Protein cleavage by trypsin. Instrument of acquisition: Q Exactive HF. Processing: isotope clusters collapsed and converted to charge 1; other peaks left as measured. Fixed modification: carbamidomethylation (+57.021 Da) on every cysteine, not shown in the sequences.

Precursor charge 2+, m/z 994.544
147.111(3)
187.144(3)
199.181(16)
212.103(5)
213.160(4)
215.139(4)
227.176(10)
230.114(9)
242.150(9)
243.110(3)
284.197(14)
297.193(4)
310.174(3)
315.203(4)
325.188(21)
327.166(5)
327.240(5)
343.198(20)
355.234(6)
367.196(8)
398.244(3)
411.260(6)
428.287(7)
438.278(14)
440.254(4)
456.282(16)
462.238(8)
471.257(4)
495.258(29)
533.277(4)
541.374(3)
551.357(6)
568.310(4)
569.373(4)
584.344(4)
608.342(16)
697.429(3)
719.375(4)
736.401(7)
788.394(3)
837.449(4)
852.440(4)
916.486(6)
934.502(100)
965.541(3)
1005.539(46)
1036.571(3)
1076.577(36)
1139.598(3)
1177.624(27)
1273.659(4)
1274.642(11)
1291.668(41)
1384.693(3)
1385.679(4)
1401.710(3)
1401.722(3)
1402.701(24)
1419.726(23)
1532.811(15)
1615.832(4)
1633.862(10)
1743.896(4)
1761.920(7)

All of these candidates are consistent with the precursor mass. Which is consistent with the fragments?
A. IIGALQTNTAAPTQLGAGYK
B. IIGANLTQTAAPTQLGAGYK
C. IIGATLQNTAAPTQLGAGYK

The peptide is IIGATLQNTAAPTQLGAGYK (C). Counting the matched b and y ions gives 18 for A, 16 for B and 22 for C.

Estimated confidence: 99%
Peaks accounted for:
m/z 147.11: y1
m/z 187.14: int TL-CO
m/z 199.18: a2
m/z 212.10: int TQ-H2O
m/z 215.14: int TL
m/z 227.18: b2
m/z 230.11: int TQ
m/z 242.15: int LQ
m/z 243.11: int QN
m/z 284.20: b3
m/z 310.17: y2
m/z 325.19: int TLQ-H2O
m/z 327.17: int PTQ
m/z 327.24: a4
m/z 343.20: int TLQ
m/z 355.23: b4
m/z 367.20: y3
m/z 428.29: a5
m/z 440.25: int PTQL
m/z 456.28: b5
m/z 495.26: y5
m/z 541.37: a6
m/z 551.36: b6-H2O
m/z 568.31: int PTQLGA
m/z 569.37: b6
m/z 608.34: y6
m/z 697.43: b7
m/z 719.38: y7-NH3
m/z 736.40: y7
m/z 837.45: y8
m/z 916.49: y9-H2O
m/z 934.50: y9
m/z 965.54: b10-H2O
m/z 1005.54: y10
m/z 1076.58: y11
m/z 1177.62: y12
m/z 1273.66: y13-H2O
m/z 1274.64: y13-NH3
m/z 1291.67: y13
m/z 1401.71: y14-H2O
m/z 1402.70: y14-NH3
m/z 1419.73: y14
m/z 1532.81: y15
m/z 1633.86: y16
m/z 1743.90: y18-H2O
m/z 1761.92: y18